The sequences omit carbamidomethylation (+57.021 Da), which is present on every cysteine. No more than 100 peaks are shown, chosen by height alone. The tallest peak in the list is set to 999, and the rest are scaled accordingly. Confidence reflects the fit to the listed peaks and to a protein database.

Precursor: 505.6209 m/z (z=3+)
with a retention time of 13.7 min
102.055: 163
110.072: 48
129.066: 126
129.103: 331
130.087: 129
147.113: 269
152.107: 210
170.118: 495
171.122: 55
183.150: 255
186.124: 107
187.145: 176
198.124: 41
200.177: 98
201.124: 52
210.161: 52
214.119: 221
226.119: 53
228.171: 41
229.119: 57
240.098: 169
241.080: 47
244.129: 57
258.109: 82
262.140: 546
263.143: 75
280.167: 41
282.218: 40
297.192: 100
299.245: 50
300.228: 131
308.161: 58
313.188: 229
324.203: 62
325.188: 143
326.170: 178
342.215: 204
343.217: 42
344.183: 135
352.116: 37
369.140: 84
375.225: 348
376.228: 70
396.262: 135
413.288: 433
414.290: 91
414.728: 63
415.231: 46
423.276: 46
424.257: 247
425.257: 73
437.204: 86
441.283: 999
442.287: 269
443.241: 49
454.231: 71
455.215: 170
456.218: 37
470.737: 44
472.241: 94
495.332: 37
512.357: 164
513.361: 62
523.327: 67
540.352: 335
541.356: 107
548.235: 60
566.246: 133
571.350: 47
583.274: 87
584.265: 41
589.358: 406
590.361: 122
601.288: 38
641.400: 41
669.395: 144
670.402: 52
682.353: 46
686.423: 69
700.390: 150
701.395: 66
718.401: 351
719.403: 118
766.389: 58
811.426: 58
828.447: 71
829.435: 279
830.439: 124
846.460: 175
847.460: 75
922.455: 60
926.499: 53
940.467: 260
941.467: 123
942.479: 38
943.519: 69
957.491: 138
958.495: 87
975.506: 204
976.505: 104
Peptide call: KVNVVEQEK[hydroxyisobutyryl]IDK
Est. probability: 0.90
Modifications: hydroxyisobutyrylation on K9 | Elemental formula: C66H115N17O23 | Precursor error: +3.8 ppm | Explained intensity: 73% | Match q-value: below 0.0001 | Residues whose order the peaks leave open: K1-V2
Identified fragments: 102.055: imm(E), 129.103: y1-H2O+, 130.087: y1-NH3+, 147.113: y1+, 186.124: VN-CO internal, 200.177: a2+, 201.124: VE-CO internal, 210.161: b2-H2O+, 214.119: VN internal, 228.171: b2+, 229.119: VE internal, 240.098: EQ-H2O internal, 244.129: y2-H2O+, 258.109: EQ internal, 262.140: y2+, 263.143: y2+ isotope, 313.188: VNV internal, 324.203: b3-H2O+, 325.188: b3-NH3+, 326.170: EK[hydroxyisobutyryl]-H2O internal, 342.215: b3+, 343.217: b3+ isotope, 344.183: EK[hydroxyisobutyryl] internal, 375.225: y3+, 376.228: y3+ isotope, 413.288: a4+, 414.290: a4+ isotope, 414.728: y6-H2O++, 415.231: y6-H2O++ isotope, 423.276: b4-H2O+, 424.257: b4-NH3+, 425.257: b4-NH3+ isotope, 441.283: b4+, 442.287: b4+ isotope, 454.231: QEK[hydroxyisobutyryl]-H2O internal, 472.241: QEK[hydroxyisobutyryl] internal, 512.357: a5+, 513.361: a5+ isotope, 523.327: b5-NH3+, 540.352: b5+, 541.356: b5+ isotope, 571.350: y4-H2O+, 589.358: y4+, 590.361: y4+ isotope, 601.288: EQEK[hydroxyisobutyryl] internal, 641.400: a6+, 669.395: b6+, 670.402: b6+ isotope, 700.390: y5-H2O+, 701.395: y5-H2O+ isotope, 718.401: y5+, 719.403: y5+ isotope, 828.447: y6-H2O+, 829.435: y6-NH3+, 830.439: y6-NH3+ isotope, 846.460: y6+, 847.460: y6+ isotope, 926.499: b8+, 957.491: y7-H2O+, 958.495: y7-H2O+ isotope, 975.506: y7+, 976.505: y7+ isotope

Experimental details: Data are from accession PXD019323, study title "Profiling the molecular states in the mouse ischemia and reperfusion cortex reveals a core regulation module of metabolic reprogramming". The sample material stems from Mus musculus. The study examines how lactate accumulating during the ischemia stage of ischemic stroke affects brain injury through protein lysine lactylation. Label-free proteome and lactylproteome profiling compared mouse ischemic cortex from sham mice, mice after 6 h ischemia, and mice after 1.5 h ischemia plus 24 h reperfusion, with three replicates per group. Proteolysis was carried out with trypsin. The instrument in this experiment was Q Exactive Plus; ions were fragmented by HCD.